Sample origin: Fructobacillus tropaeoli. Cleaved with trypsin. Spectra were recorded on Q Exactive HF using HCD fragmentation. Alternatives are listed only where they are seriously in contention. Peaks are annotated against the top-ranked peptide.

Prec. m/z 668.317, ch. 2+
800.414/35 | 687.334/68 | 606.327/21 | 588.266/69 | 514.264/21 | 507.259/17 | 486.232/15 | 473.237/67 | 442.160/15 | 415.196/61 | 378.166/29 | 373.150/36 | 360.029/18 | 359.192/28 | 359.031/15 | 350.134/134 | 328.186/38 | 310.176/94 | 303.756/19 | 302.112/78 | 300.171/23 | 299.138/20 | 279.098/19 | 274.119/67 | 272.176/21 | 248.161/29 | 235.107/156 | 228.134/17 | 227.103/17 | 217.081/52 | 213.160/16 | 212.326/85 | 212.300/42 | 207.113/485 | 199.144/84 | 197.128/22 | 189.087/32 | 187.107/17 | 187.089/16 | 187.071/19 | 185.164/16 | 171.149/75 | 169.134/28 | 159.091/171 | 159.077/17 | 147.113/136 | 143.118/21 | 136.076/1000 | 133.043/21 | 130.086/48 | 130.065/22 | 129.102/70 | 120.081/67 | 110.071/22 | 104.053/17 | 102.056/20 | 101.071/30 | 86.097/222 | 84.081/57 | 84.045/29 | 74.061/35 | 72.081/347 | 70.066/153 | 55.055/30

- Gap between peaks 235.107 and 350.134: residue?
  Gap of 115.027 observed, consistent with residue mass 115.027 for aspartate (D).

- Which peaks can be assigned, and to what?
  - 72.081: Imm-V
- 84.081: Imm-K-NH3
- 86.097: Imm-L/I
- 129.102: y1-H2O
- 130.086: y1-NH3
- 136.076: Imm-Y
- 147.113: y1
- 159.077: int AD-CO
- 159.091: Imm-W
- 185.164: int LV-CO
- 187.071: int AD
- 207.113: a2
- 213.160: int LV
- 235.107: b2
- 272.176: int WL-CO
- 274.119: int DW-CO
- 279.098: int DY
- 300.171: int WL
- 302.112: int DW
- 310.176: y2
- 328.186: int LVD
- 350.134: b3
- 373.150: int ADW
- 378.166: int VDY
- 415.196: int DWL
- 442.160: int DYY
- 473.237: y3
- 486.232: int ADWL
- 514.264: int DWLV
- 588.266: y4
- 687.334: y5
- 800.414: y6

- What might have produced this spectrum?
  {"YADWLVDYYK": "confident"}